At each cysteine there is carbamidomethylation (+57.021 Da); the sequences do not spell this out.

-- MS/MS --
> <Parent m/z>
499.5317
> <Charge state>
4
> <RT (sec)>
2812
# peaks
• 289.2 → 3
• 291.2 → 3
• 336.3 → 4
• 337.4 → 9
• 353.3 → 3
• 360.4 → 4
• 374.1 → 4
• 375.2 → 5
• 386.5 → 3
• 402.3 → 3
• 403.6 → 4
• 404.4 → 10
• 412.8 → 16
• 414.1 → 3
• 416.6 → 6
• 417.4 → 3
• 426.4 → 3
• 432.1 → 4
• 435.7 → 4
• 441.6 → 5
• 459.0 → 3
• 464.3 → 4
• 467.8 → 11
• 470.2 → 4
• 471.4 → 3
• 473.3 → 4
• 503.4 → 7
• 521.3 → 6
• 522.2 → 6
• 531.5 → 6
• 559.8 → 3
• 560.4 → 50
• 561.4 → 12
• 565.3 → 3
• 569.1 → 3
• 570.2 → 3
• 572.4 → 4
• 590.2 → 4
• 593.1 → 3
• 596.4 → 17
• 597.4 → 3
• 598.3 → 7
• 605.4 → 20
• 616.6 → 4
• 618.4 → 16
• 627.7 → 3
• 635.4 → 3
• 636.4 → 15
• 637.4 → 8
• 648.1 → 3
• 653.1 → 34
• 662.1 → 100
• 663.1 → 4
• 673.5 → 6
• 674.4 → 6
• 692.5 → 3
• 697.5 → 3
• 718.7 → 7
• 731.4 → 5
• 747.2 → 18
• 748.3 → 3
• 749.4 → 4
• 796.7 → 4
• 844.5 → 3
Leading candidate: LAHHLGAHSTPSILGVISGK
Posterior probability: 99%
Runners-up: none
Modifications: none; Calculated monoisotopic mass: 1994.1061 Da; Precursor mass error: -4.2 ppm; Backbone bonds with an ion: 7 of 19; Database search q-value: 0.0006; Residues whose order the peaks leave open: L1-L5, G6-S12, S18-K20
Ion assignments: 662.1: b13^2 | 560.4: y6 | 653.1: b13-H2O^2 | 605.4: b12^2 | 747.2: b15^2 | 596.4: b12-H2O^2 | 561.4: y6+i | 404.4: y4 | 337.4: y7^2 | 503.4: y5 | 673.5: y7 | 572.4: b5 | 291.2: y3

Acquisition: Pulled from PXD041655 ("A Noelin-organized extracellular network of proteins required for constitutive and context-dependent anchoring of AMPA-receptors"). The study's record names Mus musculus and Rattus norvegicus. Experimental condition: method: Orbitrap Elite, nanoLC-MS/MS, CID top-10, positive; genotype: wild type; treatment: affinity purification with anti-GluA1-4 antibody mix. The sample was digested using trypsin. Fragmentation was done with CID. MS2 resolution: low (0.5 m/z tolerance).